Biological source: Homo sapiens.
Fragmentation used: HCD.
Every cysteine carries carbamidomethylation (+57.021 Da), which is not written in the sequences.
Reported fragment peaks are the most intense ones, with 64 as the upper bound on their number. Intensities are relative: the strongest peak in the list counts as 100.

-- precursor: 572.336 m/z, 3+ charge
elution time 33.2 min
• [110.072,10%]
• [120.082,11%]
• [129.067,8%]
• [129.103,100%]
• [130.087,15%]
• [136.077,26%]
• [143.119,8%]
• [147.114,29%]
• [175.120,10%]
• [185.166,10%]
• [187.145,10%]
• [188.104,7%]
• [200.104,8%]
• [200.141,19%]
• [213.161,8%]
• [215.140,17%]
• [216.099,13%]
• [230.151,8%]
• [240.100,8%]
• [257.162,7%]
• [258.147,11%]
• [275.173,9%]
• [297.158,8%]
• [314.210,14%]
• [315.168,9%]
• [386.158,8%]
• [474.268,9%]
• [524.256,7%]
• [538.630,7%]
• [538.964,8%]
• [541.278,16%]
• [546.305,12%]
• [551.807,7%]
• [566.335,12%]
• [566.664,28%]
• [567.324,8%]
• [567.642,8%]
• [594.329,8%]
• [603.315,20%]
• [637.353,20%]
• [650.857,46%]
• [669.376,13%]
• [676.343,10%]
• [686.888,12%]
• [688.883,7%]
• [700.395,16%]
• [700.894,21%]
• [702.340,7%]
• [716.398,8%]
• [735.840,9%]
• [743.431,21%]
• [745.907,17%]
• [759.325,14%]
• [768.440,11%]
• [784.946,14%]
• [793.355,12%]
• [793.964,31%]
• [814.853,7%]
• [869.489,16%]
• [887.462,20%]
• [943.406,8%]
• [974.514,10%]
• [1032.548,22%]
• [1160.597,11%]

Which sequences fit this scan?
KTLVIQYTVKHEQK (secure, 99%)

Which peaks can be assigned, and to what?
{"immonium H": 110.072, "y1-H2O+": 129.103, "y1-NH3+": 130.087, "immonium Y": 136.077, "y1+": 147.114, "b2+": 230.151, "y2-H2O+": 257.162, "y2-NH3+": 258.147, "y2+": 275.173, "int(TLV)": 314.210, "y4+": 541.278, "p-H2O+++": 566.335, "p-NH3+++": 566.664, "y10++": 637.353, "y5+": 669.376, "y11++": 686.888, "y12++": 743.431, "y6+": 768.440, "b13++": 784.946, "y7+": 869.489, "y8+": 1032.548}

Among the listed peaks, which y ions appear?
y1, y2, y4, y5, y6, y7, y8, y10, y11 and y12.

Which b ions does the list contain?
b2 and b13.